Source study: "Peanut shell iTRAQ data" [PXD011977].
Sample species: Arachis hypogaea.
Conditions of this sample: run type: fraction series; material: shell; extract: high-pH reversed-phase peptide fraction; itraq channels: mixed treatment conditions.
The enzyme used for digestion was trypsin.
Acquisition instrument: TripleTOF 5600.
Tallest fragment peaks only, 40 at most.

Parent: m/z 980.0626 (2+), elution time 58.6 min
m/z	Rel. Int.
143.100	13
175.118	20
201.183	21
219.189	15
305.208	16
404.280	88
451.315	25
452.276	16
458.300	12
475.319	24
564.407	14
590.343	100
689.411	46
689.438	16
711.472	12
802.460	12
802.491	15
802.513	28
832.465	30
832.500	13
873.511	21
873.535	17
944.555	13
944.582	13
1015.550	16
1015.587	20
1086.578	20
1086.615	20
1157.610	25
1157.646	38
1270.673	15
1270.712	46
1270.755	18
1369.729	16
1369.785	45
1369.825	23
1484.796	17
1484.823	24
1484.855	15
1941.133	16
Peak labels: y1 (175.118) | b1 (404.280) | y4 (458.300) | b2 (475.319) | b3 (590.343) | b4 (689.411) | b5 (802.491) | b6 (873.535) | b7 (944.582) | y10 (1015.550) | y11 (1086.578) | y12 (1157.610) | y13 (1270.712) | y14 (1369.785) | y15 (1484.796)
Matches: {"(+304.21)-VADVIAAANTAAEVALR": "confident"}
Modifications: an iTRAQ 8-plex tag on the N-terminus
Theoretical neutral mass: 1958.1103 Da
Neutral mass: 1958.111 Da